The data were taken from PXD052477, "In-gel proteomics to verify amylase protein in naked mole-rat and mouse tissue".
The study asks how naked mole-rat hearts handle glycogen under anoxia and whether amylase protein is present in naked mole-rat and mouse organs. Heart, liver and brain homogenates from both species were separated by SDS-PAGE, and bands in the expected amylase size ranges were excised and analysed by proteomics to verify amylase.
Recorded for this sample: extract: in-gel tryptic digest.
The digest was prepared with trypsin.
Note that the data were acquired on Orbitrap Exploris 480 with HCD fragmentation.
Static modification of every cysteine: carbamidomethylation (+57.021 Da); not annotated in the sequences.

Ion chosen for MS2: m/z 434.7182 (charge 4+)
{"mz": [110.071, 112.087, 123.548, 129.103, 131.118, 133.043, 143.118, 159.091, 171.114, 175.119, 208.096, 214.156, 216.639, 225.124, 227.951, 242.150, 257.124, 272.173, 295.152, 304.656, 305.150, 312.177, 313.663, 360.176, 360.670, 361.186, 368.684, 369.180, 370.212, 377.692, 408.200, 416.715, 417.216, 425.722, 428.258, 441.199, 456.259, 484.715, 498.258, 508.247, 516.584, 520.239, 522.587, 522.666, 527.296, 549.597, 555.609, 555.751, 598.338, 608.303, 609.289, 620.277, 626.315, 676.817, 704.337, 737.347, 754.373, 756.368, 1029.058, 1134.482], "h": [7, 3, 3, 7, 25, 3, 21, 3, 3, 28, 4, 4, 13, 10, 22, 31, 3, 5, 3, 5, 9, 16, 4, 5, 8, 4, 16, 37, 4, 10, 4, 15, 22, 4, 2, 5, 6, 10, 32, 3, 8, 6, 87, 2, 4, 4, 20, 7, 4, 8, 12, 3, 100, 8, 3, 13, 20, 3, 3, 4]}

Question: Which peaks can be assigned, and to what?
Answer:
| m/z | ion |
|---|---|
| 175.119 | y1 |
| 216.639 | y3^2+ |
| 361.186 | y6^2+ |
| 441.199 | y7^2+ |
| 484.715 | y8^2+ |
| 520.239 | y9^2+ |
| 555.751 | y10^2+ |
| 620.277 | y11^2+ |
| 676.817 | y12^2+ |
| 522.587 | y14^3+ |
| 555.609 | y15^3+ |
| 171.114 | b2 |
| 508.247 | b10^2+ |
| 704.337 | y6-NH3 |
| 143.118 | a2 |
| 456.259 | internal-GRLE |
| 112.087 | imm(R-NH3) |
| 133.043 | imm(C(cam)) |

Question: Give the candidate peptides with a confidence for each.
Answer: AVGRLEAASCSSDTRR
Confidence: secure
Not ruled out: none close